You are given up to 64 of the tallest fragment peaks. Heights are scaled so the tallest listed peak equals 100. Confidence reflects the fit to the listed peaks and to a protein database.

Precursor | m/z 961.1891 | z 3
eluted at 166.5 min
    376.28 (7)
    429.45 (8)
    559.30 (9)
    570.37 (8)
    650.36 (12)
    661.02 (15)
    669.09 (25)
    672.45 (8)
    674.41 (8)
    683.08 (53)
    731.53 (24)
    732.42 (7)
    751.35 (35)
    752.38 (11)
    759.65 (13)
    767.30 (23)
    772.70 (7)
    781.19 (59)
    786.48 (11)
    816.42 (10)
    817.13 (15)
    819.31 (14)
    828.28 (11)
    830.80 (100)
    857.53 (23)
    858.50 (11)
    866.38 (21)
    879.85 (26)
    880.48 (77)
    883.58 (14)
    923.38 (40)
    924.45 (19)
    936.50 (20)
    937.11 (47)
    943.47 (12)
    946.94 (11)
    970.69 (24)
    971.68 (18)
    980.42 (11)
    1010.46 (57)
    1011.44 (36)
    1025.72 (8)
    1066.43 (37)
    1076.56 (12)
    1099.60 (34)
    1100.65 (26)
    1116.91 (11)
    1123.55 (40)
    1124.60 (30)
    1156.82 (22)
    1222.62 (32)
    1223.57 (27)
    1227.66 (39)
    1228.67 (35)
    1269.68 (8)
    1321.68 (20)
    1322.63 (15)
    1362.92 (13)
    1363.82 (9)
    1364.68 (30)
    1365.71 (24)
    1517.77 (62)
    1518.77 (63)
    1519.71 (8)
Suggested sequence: (tmt)-DTILNAIEQHPVVVISGDTGC(cam)GK(tmt)
Estimated probability: 0.99
Not ruled out: -
Elemental formula: C119[13C]8H211N31[15N]2O40S
Theoretical neutral mass: 2880.5421 Da
Matched intensity: 80%
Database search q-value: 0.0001
Protein: ATP-dependent RNA helicase DHX30 (DHX30, Q7L2E3)
Species: Homo sapiens
Neutral mass: 2880.545 Da
Order taken from the database: T2-I3, G20-G22
Annotated peaks: 376.28 (y1) | 429.45 (b6^2+) | 559.30 (b3) | 650.36 (y4) | 672.45 (b4) | 683.08 (b10^2+) | 731.53 (b11^2+) | 751.35 (y5) | 752.38 (y5 13C) | 759.65 (y13^2+) | 772.70 (b12-NH3^2+) | 781.19 (b12^2+) | 786.48 (b5) | 828.28 (y14^2+) | 830.80 (b13^2+) | 857.53 (b6) | 858.50 (b6 13C) | 866.38 (y6) | 880.48 (b14^2+) | 923.38 (y7) | 924.45 (y7 13C) | 936.50 (b15^2+) | 970.69 (b7) | 971.68 (b7 13C) | 980.42 (b16^2+) | 1010.46 (y8) | 1011.44 (y8 13C) | 1066.43 (b18^2+) | 1099.60 (b8) | 1100.65 (b8 13C) | 1116.91 (b19^2+) | 1123.55 (y9) | 1124.60 (y9 13C) | 1222.62 (y10) | 1223.57 (y10 13C) | 1227.66 (b9) | 1228.67 (b9 13C) | 1269.68 (y22^2+) | 1321.68 (y11) | 1322.63 (y11 13C) | 1364.68 (b10) | 1365.71 (b10 13C) | 1517.77 (y13) | 1518.77 (y13 13C)

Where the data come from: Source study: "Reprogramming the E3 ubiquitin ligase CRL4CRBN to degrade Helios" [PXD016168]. The sample material stems from Homo sapiens. Sample conditions: run type: fraction series; strain: Jurkat; material: cells; health: T-cell acute lymphoblastic leukemia cell line; time: 4 hours; tmt channels: vehicle (DMSO) x3, ALV1 1 µM, ALV2 1 µM; fraction: 3. Digestion protease: trypsin. The spectra come from Orbitrap Fusion Lumos, and fragmentation was by CID. Fragment masses are of low resolution, good to about 0.5 m/z.